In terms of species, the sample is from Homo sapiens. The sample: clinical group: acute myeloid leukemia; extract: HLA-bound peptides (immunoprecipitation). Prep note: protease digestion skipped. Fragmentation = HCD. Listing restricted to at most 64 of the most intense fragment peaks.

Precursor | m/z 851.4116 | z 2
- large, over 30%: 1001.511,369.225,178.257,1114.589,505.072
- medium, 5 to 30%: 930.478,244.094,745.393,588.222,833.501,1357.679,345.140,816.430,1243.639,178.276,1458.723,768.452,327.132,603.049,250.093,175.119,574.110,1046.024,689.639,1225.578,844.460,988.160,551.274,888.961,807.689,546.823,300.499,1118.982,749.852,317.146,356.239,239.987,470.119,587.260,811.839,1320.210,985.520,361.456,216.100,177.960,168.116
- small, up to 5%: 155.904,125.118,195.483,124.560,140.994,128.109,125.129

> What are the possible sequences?
NETNEIANANSRQQI - very strong

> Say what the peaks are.
a2+ (216.100) | b2+ (244.094) | a3+ (317.146) | b3-H2O+ (327.132) | b3+ (345.140) | b5+ (588.222) | y6+ (745.393) | y7+ (816.430) | y8+ (930.478) | y9+ (1001.511) | y10+ (1114.589) | y11+ (1243.639) | y12+ (1357.679) | y13+ (1458.723)

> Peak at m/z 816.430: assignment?
m/z 816.430 is identified as y7+, representing the last 7 residues (ANSRQQI), charge 1+.

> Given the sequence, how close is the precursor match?
The m/z should be 851.4112 in theory, so the error is +0.5 ppm.